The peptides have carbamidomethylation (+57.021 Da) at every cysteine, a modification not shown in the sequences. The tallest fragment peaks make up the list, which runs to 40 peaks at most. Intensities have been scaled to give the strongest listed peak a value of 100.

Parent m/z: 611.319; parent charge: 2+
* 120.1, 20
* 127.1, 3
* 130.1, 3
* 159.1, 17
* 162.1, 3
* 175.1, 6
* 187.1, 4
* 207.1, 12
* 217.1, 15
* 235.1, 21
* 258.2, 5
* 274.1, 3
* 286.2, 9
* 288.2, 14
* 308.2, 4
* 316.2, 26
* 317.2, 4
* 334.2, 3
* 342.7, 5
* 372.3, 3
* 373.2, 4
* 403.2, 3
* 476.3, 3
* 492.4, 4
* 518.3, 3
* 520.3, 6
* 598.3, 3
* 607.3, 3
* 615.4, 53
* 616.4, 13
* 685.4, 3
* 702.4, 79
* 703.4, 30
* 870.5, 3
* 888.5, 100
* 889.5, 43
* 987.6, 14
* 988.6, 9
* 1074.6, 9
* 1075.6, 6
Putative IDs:
#1 FSVWSPTEIR (secure, 99%)
Formula: C57H84N14O16 | Theoretical neutral mass: 1220.6190 Da | Explained intensity: 88% | Bonds covered: 8 of 9 | Order taken from the database: T7-E8
Interpreted peaks: 175.1: y1 | 288.2: y2 | 518.3: y4 | 615.4: y5 | 308.2: y5++ | 702.4: y6 | 888.5: y7 | 987.6: y8 | 1074.6: y9 | 235.1: b2 | 334.2: b3 | 520.3: b4 | 607.3: b5 | 598.3: y5-NH3 | 685.4: y6-NH3 | 342.7: y6-H2O++ | 870.5: y7-H2O | 217.1: b2-H2O | 316.2: b3-H2O | 207.1: a2 | 492.4: a4 | 159.1: immonium W | 616.4: y5 13C | 703.4: y6 13C | 889.5: y7 13C | 988.6: y8 13C | 1075.6: y9 13C

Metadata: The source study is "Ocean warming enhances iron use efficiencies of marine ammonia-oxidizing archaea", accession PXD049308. Organism: Nitrosopumilus maritimus SCM1. Conditions of this sample: strain: SCM1; material: whole cells; medium: trace metal clean medium with 1 mM ammonia. Cleaved with trypsin. These spectra were measured on Orbitrap Fusion. Fragment tolerance: 0.5 m/z.